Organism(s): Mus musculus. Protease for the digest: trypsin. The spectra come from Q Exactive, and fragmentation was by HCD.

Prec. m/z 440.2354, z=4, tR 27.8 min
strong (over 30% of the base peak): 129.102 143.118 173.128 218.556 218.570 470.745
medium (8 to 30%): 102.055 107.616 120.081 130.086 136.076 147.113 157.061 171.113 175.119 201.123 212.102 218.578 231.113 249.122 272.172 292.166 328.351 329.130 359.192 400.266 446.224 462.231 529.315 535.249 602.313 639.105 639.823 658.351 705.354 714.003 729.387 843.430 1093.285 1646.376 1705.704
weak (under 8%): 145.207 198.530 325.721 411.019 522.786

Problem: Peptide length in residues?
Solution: Its length is 15 residues.

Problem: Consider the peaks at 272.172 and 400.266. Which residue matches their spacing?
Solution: Gap: 128.094 | Match: lysine (K) | Residue mass: 128.095

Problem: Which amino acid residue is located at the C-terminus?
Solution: Arginine [R].

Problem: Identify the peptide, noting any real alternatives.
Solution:
#1 GIYKQDLPNAEEKPR (0.99)

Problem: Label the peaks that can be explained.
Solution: {"y1": 175.12, "y2": 272.17, "y3": 400.27, "y5": 658.35, "y6": 729.39, "y7": 843.43, "y8 2+": 470.75, "b2": 171.11, "b6": 705.35, "y8-NH3 2+": 462.23, "y11-H2O 2+": 639.82, "a2": 143.12, "YKQD internal": 535.25, "imm(E)": 102.06, "imm(Y)": 136.08}